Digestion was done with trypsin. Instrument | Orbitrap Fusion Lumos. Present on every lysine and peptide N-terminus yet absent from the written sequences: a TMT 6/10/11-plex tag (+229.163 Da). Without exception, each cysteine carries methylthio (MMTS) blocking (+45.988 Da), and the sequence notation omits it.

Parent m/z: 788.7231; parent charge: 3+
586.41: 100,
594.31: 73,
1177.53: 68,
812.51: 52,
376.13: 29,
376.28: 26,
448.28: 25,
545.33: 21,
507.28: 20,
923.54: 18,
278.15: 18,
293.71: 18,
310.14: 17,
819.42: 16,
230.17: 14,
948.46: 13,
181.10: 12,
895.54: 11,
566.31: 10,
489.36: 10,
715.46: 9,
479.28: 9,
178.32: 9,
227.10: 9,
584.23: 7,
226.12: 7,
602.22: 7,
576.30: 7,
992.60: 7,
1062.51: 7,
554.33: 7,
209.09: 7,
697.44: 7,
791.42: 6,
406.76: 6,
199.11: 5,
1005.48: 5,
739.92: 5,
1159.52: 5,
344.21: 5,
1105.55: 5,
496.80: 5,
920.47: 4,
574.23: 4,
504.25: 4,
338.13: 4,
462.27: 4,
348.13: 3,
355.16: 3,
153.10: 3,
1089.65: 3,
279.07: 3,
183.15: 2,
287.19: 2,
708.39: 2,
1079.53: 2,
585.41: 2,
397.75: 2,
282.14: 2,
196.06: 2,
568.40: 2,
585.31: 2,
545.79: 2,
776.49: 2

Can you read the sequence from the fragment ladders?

From precursor m/z 788.7231 and charge 3+, the neutral mass comes to 2363.147 Da.

y ions, from the C-terminus, starting at water plus a proton (19.018):
y1 376.28: +357.26 = K(+229.16)
y2 489.36: +113.08 = L/I
y3 586.41: +97.05 = P
y4 715.46: +129.05 = E
y5 812.51: +97.05 = P
From the last y ion to the whole peptide (MH+): 1551.64 = a gap that this step does not resolve

b ladder, read from the N-terminal end, beginning with a proton (1.007):
b1 287.19: +286.18 = G with the terminal +229.16
b2 344.21: +57.02 = G
b3 507.28: +163.07 = Y
b4 594.31: +87.03 = S
b6 819.42: +225.11 = a gap, perhaps P + Q
b7 948.46: +129.04 = E
b8 1005.48: +57.02 = G
b9 1062.51: +57.03 = G
b10 1177.53: +115.02 = D

Between the cleavages of b 1177.53 and y 812.51, by the precursor mass: 375.12 = a gap that this step does not resolve

The steps fix GGYS<gap 225.11>EGGD<gap 375.12>PEPLK, where a mass stands for residues that they leave open. L stands for leucine or isoleucine, which have the same mass.

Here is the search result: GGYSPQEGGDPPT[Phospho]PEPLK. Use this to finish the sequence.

- PQ: calculated 225.111, observed 225.11
- PPT[Phospho]: calculated 375.120, observed 375.12
The whole peptide comes to 2363.145 Da, against 2363.147 measured.

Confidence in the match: near certain
Marked peaks:
376.28	y1 +K
489.36	y2 +L
586.41	y3 +P
293.71	y3^2+
715.46	y4 +E
812.51	y5 +P
406.76	y5^2+
545.79	y7^2+ +PT[Phospho]
287.19	b1 +G
344.21	b2 +G
507.28	b3 +Y
594.31	b4 +S
819.42	b6 +PQ
948.46	b7 +E
1005.48	b8 +G
1062.51	b9 +G
1177.53	b10 +D
568.40	y3-H2O
697.44	y4-H2O
397.75	y5-H2O^2+
895.54	y6-H3PO4
448.28	y6-H3PO4^2+
992.60	y7-H3PO4
496.80	y7-H3PO4^2+
1089.65	y8-H3PO4
545.33	y8-H3PO4^2+
585.31	y8-H2O^2+
576.30	b4-H2O
1159.52	b10-H2O
479.28	a3
566.31	a4
791.42	a6
920.47	a7
199.11	PE-CO internal
209.09	PE-H2O internal
226.12	PQ internal
227.10	PE internal
279.07	PT[Phospho] internal
310.14	DPP internal
355.16	PQE internal
376.13	PPT[Phospho] internal
584.23	PQEGGD internal
602.22	PPT[Phospho]PE internal
230.17	cleaved tag